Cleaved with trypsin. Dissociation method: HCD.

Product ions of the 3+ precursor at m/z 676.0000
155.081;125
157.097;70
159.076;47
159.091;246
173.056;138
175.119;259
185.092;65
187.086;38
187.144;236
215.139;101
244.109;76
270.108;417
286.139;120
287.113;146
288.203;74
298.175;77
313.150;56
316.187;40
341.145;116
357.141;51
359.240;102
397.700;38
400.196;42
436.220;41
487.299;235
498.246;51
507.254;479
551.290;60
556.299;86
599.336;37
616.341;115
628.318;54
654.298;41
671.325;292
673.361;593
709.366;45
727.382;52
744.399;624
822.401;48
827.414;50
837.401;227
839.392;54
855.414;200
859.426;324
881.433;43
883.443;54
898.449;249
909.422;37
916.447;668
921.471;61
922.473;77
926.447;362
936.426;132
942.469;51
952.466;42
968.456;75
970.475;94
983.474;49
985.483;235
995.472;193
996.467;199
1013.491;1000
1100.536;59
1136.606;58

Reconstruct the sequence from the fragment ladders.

The precursor m/z of 676.0000 at charge 3+ translates to a neutral mass of 2024.978 Da.

Reading from the C-terminal end, the y series starts at water plus a proton (19.018):
y1 175.119: +156.101 = R
y2 288.203: +113.084 = L/I
y3 359.240: +71.037 = A
y4 487.299: +128.059 = Q
y5 616.341: +129.042 = E
y6 673.361: +57.020 = G
y7 744.399: +71.038 = A
y8 859.426: +115.027 = D
y9 916.447: +57.021 = G
y11 1100.536: +184.089 = a gap, perhaps P + S
Between the last y ion and the whole peptide (MH+): 925.45 = a gap (residues unknown)

b ions: N-terminus first, starting mass one proton (1.007):
b? 287.113: +286.106 = a gap (residues unknown)
b? 400.196: +113.083 = L/I
b? 556.299: +156.103 = R
b? 671.325: +115.026 = D
b? 855.414: +184.089 = a gap, perhaps P + S
b? 926.447: +71.033 = A

The steps fix [286.106 Da]LRD[184.089 Da]A[184.089 Da]GDAGEQALR, where a mass stands for residues that they leave open. Each L may be isoleucine.

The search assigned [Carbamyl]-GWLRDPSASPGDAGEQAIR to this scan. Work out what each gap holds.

286.106: [Carbamyl]-GW, 286.107 by calculation
184.089: PS, 184.085 by calculation
184.089: SP, 184.085 by calculation
Calculated mass 2024.966 Da; observed 2024.978 Da.

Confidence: strong
Labelled peaks: 155.081 (int. PG), 157.097 (int. PS-CO), 159.076 (int. SA), 159.091 (imm(W)), 173.056 (int. GD), 175.119 (y1), 185.092 (int. PS), 270.108 (int. PGD), 287.113 (b2), 288.203 (y2), 313.150 (int. ASPG), 341.145 (int. PGDA), 357.141 (int. SPGD), 359.240 (y3), 400.196 (b3), 487.299 (y4), 507.254 (y10²⁺), 556.299 (b4), 616.341 (y5), 654.298 (b5-NH3), 671.325 (b5), 673.361 (y6), 744.399 (y7), 827.414 (a7), 837.401 (b7-H2O), 855.414 (b7), 859.426 (y8), 898.449 (a8), 909.422 (b8-NH3), 916.447 (y9), 926.447 (b8), 995.472 (b9-H2O), 996.467 (b9-H2O M+1), 1013.491 (precursor²⁺), 1100.536 (y11)